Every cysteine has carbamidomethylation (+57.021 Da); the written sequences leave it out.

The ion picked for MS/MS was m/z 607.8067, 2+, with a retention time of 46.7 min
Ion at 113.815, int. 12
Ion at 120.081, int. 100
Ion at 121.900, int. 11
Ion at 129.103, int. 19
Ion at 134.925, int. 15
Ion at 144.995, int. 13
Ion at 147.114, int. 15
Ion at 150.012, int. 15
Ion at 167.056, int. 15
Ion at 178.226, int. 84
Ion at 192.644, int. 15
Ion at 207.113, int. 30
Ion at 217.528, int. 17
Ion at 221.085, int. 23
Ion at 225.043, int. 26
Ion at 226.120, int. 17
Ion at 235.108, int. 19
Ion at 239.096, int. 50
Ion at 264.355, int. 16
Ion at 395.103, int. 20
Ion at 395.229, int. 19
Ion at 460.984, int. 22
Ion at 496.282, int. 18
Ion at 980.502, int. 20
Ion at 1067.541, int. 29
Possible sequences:
#1 FSNEQITTFK, 0.99
Mods: none | Calculated monoisotopic mass: 1213.5979 Da | Matched intensity: 42% | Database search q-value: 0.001 | Protein match: WD repeat-containing protein, putative (PBANKA_1428300, A0A509B079) | Protein's organism: Plasmodium berghei | Neutral mass: 1213.599 Da | Order not fixed by the main ion series: N3-I6, T8-F9
Assignments: y1 147.114, y3 395.229, y4 496.282, y8 980.502, y9 1067.541, b2 235.108, y1-H2O 129.103, a2 207.113, imm(F) 120.081

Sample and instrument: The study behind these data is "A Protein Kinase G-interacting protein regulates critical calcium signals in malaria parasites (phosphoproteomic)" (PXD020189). In terms of species, the sample is from Plasmodium berghei ANKA. Digestion enzyme: trypsin. Acquisition instrument: Orbitrap Fusion Lumos.